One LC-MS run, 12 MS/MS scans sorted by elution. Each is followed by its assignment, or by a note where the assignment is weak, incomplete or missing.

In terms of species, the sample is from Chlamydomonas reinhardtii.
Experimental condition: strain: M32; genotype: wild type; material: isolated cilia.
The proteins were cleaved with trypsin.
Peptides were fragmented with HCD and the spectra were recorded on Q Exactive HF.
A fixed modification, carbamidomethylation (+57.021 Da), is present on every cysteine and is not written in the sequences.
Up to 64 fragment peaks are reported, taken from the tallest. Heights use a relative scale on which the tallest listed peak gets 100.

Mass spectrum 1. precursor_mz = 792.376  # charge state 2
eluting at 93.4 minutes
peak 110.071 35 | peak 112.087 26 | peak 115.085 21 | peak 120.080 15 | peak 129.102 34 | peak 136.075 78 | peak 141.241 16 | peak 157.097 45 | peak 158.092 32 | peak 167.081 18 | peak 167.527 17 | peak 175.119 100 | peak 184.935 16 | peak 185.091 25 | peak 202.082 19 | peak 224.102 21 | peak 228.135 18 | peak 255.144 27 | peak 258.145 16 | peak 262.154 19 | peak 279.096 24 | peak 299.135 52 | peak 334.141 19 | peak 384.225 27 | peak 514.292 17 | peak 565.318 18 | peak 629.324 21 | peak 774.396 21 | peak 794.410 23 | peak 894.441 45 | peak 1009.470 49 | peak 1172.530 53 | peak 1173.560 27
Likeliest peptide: PSGGLYDTGGGGGGLYR
Confidence: strong, 90%
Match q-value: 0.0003
Marked peaks: [(112.087, "R-NH3 immonium"), (136.075, "Y immonium"), (157.097, "a(2)"), (158.092, "y(1)-NH3"), (167.081, "b(2)-H2O"), (175.119, "y(1)"), (185.091, "b(2)"), (202.082, "internal-SGG"), (224.102, "b(3)-H2O"), (228.135, "internal-GGL"), (279.096, "internal-YD"), (299.135, "b(4)"), (894.441, "y(10)"), (1009.470, "y(11)"), (1172.530, "y(12)")]

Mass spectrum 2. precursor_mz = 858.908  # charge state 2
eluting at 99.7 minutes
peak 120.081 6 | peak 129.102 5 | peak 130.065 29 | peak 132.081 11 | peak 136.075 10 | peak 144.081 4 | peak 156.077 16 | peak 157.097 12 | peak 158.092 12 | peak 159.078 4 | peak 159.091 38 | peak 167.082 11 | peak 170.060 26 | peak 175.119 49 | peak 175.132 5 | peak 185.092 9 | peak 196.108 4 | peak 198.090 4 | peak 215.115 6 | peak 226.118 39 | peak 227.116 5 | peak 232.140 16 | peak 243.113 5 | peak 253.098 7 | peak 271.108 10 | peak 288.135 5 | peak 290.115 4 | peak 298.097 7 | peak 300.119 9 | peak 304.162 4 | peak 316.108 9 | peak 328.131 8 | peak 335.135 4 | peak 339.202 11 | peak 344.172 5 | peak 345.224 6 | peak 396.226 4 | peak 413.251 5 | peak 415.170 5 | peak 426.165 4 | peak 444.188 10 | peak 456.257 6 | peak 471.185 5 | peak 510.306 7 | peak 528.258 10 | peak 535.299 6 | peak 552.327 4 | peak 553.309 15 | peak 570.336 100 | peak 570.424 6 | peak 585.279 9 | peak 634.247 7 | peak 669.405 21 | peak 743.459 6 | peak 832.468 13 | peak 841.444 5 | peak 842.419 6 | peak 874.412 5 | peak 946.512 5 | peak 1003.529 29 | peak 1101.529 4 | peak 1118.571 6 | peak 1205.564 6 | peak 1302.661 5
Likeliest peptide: no reliable match

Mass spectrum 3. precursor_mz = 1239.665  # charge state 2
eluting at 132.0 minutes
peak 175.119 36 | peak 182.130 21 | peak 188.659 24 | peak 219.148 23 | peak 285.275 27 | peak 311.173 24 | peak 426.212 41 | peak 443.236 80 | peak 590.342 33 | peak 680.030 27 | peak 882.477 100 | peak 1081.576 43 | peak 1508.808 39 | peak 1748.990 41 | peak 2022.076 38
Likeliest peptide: KAQQGTDGLAEALLAQPLTQPGNR at M+1
Confidence: strong, 90%
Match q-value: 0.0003
Marked peaks: [(175.119, "y(1)"), (182.130, "b(2)-H2O"), (311.173, "b(3)-NH3"), (426.212, "y(4)-NH3"), (443.236, "y(4)"), (882.477, "y(8)"), (1081.576, "y(10)"), (1748.990, "y(17)"), (2022.076, "y(20)")]

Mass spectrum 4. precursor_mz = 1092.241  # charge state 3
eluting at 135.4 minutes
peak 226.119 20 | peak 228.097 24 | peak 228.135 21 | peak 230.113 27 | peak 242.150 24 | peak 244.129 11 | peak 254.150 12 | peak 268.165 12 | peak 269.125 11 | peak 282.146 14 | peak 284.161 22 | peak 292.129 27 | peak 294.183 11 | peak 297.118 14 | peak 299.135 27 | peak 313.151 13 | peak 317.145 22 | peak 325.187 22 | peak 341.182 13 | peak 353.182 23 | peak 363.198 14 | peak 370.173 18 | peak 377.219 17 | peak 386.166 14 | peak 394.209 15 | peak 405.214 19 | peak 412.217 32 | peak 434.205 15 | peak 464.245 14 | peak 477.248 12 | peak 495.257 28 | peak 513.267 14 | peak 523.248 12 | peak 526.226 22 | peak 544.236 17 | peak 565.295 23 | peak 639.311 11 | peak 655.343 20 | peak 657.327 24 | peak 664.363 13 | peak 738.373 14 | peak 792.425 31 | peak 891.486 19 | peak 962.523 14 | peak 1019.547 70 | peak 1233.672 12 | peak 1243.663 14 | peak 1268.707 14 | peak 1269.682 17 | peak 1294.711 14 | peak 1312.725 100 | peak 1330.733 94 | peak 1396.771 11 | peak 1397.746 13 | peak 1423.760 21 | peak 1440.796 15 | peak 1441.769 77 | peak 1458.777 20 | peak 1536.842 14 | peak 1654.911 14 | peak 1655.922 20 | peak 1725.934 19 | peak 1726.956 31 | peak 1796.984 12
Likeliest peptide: no peptide assigned

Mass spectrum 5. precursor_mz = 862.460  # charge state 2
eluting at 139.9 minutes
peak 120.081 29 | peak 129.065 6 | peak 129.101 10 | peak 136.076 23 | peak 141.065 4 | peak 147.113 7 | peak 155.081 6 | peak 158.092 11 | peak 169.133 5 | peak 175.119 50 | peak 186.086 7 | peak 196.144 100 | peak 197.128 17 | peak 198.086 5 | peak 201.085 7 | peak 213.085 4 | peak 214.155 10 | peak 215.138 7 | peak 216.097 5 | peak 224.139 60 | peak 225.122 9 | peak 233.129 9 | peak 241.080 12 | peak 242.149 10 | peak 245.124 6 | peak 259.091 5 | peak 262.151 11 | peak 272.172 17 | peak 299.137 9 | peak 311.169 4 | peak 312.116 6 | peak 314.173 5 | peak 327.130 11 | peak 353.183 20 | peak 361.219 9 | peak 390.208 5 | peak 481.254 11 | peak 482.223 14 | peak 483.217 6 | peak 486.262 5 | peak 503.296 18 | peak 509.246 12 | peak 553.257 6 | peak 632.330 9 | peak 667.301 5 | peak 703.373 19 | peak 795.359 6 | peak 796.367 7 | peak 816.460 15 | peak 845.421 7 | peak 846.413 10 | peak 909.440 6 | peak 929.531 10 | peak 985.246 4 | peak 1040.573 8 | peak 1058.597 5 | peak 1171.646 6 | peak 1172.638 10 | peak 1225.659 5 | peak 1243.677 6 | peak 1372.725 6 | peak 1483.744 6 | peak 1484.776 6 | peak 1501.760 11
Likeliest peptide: QLE[Dehydrated]EANQLIAELQSR
Confidence: moderate, 70%
Other candidates: QLEE[Dehydrated]ANQLIAELQSR - very weak, 15%
Marked peaks, assuming the first: [(158.092, "y(1)-NH3"), (175.119, "y(1)"), (186.086, "internal-AN"), (198.086, "internal-QS-H2O"), (201.085, "internal-EA"), (213.085, "internal-E[Dehydrated]E-CO"), (214.155, "a(2)"), (216.097, "internal-QS"), (224.139, "b(2)-H2O"), (225.122, "b(2)-NH3"), (241.080, "internal-E[Dehydrated]E"), (242.149, "b(2)"), (245.124, "y(2)-NH3"), (262.151, "y(2)"), (312.116, "internal-E[Dehydrated]EA"), (353.183, "b(3)"), (390.208, "y(3)"), (482.223, "b(4)"), (486.262, "y(4)-NH3"), (503.296, "y(4)"), (553.257, "b(5)"), (632.330, "y(5)"), (667.301, "b(6)"), (703.373, "y(6)"), (795.359, "b(7)"), (816.460, "y(7)"), (929.531, "y(8)"), (1040.573, "y(9)-NH3"), (1171.646, "y(10)"), (1225.659, "y(11)-NH3")]

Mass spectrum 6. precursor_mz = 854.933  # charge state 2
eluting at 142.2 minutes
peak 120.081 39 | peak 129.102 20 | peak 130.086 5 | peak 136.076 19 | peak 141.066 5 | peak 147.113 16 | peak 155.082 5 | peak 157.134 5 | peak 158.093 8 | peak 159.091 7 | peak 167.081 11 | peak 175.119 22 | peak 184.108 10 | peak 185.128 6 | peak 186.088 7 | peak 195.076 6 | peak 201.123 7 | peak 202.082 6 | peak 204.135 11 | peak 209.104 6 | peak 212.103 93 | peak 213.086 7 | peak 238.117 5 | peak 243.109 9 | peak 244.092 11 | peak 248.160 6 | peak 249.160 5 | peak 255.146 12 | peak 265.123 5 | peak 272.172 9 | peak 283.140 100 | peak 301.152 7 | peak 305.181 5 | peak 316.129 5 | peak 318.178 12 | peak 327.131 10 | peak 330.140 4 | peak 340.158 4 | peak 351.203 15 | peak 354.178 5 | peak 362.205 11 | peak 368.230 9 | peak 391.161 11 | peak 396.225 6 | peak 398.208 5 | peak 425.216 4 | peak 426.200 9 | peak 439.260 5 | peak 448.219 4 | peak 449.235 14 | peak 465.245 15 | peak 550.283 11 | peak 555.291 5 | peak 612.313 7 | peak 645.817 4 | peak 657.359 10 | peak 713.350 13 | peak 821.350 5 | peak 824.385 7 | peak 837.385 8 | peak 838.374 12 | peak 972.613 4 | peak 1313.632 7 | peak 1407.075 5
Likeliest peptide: PNAIASLSNQYTSGGTK
Confidence: very strong, 98%
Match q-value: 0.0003
Marked peaks: [(129.102, "y(1)-H2O"), (130.086, "y(1)-NH3"), (136.076, "Y immonium"), (147.113, "y(1)"), (157.134, "internal-AI-CO"), (158.093, "internal-NA-CO"), (184.108, "a(2)"), (185.128, "internal-AI"), (186.088, "internal-NA"), (195.076, "b(2)-NH3"), (201.123, "internal-SL"), (202.082, "internal-SN"), (212.103, "b(2)"), (243.109, "internal-NQ"), (248.160, "y(2)"), (255.146, "a(3)"), (283.140, "b(3)"), (305.181, "y(3)"), (330.140, "internal-SNQ"), (362.205, "y(4)"), (368.230, "a(4)"), (396.225, "b(4)"), (449.235, "y(5)"), (550.283, "y(6)"), (713.350, "y(7)"), (824.385, "y(8)-NH3"), (1313.632, "y(13)")]

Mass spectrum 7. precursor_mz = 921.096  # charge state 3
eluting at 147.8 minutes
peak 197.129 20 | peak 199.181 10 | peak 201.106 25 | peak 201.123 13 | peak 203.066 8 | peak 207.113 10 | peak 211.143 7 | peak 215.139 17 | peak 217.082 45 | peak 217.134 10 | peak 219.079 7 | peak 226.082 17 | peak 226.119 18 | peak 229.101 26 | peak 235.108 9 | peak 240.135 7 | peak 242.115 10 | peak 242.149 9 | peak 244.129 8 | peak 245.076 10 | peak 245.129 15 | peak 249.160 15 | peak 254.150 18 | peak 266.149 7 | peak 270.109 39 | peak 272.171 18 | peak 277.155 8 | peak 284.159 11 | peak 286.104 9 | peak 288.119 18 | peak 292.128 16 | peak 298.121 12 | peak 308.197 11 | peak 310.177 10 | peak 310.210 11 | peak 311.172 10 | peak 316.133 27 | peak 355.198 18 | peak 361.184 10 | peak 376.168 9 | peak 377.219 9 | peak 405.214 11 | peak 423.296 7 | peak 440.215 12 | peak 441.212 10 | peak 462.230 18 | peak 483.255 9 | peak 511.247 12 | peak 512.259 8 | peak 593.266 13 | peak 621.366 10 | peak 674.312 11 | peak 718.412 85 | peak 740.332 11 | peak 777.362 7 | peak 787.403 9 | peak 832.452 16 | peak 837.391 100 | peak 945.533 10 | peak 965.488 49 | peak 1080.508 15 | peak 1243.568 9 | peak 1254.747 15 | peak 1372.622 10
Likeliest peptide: no confident match

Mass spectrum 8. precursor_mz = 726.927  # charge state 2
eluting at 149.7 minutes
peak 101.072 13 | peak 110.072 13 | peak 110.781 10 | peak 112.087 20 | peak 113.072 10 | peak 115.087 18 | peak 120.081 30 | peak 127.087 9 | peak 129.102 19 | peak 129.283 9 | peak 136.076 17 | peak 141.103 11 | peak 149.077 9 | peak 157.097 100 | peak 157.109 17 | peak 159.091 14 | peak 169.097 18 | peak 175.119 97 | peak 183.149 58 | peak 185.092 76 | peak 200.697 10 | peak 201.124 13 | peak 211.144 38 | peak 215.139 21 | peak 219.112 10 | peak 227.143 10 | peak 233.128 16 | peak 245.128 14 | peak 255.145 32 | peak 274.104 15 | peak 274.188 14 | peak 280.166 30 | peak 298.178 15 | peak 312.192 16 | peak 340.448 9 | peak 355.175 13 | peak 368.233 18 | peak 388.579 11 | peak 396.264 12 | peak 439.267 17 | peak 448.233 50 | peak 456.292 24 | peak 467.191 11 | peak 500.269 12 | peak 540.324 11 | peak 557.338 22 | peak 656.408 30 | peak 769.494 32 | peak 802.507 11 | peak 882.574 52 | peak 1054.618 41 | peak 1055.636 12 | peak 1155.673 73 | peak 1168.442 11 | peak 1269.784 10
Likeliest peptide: SPITGDLLVTPLAR
Confidence: very strong, 99%
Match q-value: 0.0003
Marked peaks: [(112.087, "R-NH3 immonium"), (157.097, "a(2)"), (157.109, "y(1)-H2O"), (175.119, "y(1)"), (183.149, "internal-PI-CO"), (185.092, "b(2)"), (201.124, "internal-VT"), (211.144, "internal-PI"), (215.139, "internal-IT"), (274.104, "internal-TGD"), (280.166, "b(3)-H2O"), (298.178, "b(3)"), (312.192, "internal-PIT"), (439.267, "y(4)-NH3"), (456.292, "y(4)"), (557.338, "y(5)"), (656.408, "y(6)"), (769.494, "y(7)"), (882.574, "y(8)"), (1054.618, "y(10)"), (1155.673, "y(11)")]

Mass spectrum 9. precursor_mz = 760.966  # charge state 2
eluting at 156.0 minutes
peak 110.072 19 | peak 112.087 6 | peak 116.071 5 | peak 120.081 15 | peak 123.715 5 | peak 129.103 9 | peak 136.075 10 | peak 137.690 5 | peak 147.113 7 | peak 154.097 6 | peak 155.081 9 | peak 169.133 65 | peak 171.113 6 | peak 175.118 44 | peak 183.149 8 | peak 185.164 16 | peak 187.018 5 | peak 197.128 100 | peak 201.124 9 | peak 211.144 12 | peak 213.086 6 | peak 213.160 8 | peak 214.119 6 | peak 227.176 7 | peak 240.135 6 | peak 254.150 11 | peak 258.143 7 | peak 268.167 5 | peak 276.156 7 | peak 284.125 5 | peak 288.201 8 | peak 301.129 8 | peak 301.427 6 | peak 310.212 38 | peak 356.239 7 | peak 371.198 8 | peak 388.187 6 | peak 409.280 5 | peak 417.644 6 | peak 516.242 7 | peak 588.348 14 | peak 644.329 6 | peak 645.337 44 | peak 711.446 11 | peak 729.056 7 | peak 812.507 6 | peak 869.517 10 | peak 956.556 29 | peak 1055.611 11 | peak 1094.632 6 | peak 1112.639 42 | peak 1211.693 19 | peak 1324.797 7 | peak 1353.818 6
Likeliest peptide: PVLVGVSGTPLVVQR
Confidence: very strong, 99%
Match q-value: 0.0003
Marked peaks: [(112.087, "R-NH3 immonium"), (169.133, "a(2)"), (175.118, "y(1)"), (183.149, "internal-PL-CO"), (185.164, "internal-VL-CO"), (197.128, "b(2)"), (211.144, "internal-PL"), (213.160, "internal-VL"), (310.212, "b(3)"), (409.280, "b(4)"), (711.446, "y(6)"), (812.507, "y(7)"), (869.517, "y(8)"), (956.556, "y(9)"), (1055.611, "y(10)"), (1094.632, "y(11)-H2O"), (1112.639, "y(11)"), (1211.693, "y(12)"), (1324.797, "y(13)")]

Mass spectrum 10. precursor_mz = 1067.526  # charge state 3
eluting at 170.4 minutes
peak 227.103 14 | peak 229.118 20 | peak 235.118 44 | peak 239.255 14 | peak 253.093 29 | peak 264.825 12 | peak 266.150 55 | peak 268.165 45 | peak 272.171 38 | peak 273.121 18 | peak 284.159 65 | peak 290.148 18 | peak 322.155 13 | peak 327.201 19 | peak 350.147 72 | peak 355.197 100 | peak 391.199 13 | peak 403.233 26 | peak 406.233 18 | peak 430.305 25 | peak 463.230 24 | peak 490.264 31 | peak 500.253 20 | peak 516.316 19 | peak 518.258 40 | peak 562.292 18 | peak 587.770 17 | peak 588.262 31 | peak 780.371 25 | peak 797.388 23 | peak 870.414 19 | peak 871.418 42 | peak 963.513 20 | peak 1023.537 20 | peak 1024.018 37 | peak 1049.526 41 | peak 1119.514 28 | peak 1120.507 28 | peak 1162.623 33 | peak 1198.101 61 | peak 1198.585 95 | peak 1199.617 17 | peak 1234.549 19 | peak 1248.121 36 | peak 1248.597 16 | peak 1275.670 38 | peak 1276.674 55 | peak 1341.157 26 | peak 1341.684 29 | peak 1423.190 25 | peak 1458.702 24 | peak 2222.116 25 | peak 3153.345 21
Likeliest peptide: AQQTATAAGAAGATGIVGVSPDVTTYGESYN[Deamidated]LR at M+2
Confidence: weak, 40%
Marked peaks: [(403.233, "y(3)"), (500.253, "b(5)"), (871.418, "b(10)"), (1341.157, "y(28)-H2O^2"), (1341.684, "b(16)")]

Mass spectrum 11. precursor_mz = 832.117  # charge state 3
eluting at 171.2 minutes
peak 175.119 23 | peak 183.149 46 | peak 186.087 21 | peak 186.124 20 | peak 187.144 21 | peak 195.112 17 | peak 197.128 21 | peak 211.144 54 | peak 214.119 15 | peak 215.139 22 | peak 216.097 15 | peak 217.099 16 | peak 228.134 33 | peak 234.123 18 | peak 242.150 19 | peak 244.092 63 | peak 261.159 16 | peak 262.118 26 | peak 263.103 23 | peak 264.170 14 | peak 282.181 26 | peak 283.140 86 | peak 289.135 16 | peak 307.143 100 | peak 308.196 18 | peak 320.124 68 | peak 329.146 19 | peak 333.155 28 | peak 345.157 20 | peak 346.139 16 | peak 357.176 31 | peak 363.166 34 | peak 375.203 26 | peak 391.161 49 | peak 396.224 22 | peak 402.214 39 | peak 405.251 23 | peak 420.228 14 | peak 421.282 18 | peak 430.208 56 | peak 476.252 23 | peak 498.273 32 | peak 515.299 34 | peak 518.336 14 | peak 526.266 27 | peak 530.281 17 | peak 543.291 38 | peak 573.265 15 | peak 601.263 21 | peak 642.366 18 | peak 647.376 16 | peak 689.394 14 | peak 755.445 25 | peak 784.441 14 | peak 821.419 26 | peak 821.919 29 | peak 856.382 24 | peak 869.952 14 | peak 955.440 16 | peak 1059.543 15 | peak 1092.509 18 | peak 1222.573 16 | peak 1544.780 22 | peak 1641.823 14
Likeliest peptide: LPANFLVPPPLIEHVSGEYLCK at M+1
Confidence: very strong, 99%
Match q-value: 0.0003
Marked peaks: [(183.149, "a(2)"), (211.144, "b(2)"), (264.170, "b(3)-H2O"), (282.181, "b(3)"), (283.140, "internal-PAN"), (289.135, "y(2)-H2O"), (307.143, "y(2)"), (308.196, "internal-PPL"), (333.155, "internal-ANF"), (375.203, "internal-NFL"), (396.224, "b(4)"), (402.214, "y(3)-H2O"), (405.251, "internal-PPPL"), (420.228, "y(3)"), (421.282, "internal-PPLI"), (430.208, "internal-PANF"), (515.299, "a(5)"), (518.336, "internal-PPPLI"), (526.266, "b(5)-NH3"), (543.291, "b(5)"), (647.376, "internal-PPPLIE"), (689.394, "internal-PLIEHV"), (755.445, "b(7)"), (821.419, "y(14)^2"), (821.919, "y(14)^2 M+1"), (856.382, "y(7)"), (869.952, "y(15)^2"), (955.440, "y(8)"), (1092.509, "y(9)"), (1544.780, "y(13)"), (1641.823, "y(14)")]

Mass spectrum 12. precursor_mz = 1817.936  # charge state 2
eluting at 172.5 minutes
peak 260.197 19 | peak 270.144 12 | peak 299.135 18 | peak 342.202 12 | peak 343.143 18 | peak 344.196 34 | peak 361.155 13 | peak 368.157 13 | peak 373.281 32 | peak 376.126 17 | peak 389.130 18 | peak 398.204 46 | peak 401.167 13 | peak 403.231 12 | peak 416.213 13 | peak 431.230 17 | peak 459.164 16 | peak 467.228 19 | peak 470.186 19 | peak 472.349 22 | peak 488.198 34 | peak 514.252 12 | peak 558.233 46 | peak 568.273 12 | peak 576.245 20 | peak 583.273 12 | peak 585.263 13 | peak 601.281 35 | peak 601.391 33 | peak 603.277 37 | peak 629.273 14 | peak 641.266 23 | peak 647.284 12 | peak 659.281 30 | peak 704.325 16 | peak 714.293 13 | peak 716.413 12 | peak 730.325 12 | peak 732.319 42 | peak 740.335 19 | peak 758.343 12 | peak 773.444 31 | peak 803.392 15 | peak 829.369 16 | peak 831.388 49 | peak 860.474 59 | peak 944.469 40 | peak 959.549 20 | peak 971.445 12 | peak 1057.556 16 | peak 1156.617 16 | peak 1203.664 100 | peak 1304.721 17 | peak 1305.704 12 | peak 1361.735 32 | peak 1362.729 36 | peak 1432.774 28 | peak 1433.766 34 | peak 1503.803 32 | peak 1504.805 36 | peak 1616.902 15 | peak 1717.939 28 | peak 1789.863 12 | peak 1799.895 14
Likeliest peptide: TVSGACTVASDATGYYLVVTLAAGTPFVSGDEVLIK at M+2
Confidence: strong, 90%
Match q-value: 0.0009
Marked peaks: [(260.197, "y(2)"), (270.144, "b(3)-H2O"), (342.202, "internal-EVL"), (343.143, "internal-CTV-H2O"), (344.196, "internal-PFV"), (361.155, "internal-CTV"), (373.281, "y(3)"), (376.126, "internal-SGAC"), (389.130, "internal-SGDE"), (398.204, "b(5)-H2O"), (401.167, "internal-GDEV"), (416.213, "b(5)"), (431.230, "internal-PFVS"), (472.349, "y(4)"), (558.233, "b(6)-H2O"), (576.245, "b(6)"), (601.391, "y(5)"), (603.277, "internal-PFVSGD"), (659.281, "b(7)-H2O"), (716.413, "y(6)"), (758.343, "b(8)-H2O"), (773.444, "y(7)"), (860.474, "y(8)"), (959.549, "y(9)"), (1203.664, "y(11)"), (1304.721, "y(12)"), (1361.735, "y(13)"), (1362.729, "y(13) M+1"), (1432.774, "y(14)"), (1433.766, "y(14) M+1"), (1503.803, "y(15)"), (1504.805, "y(15) M+1"), (1616.902, "y(16)"), (1717.939, "y(17)")]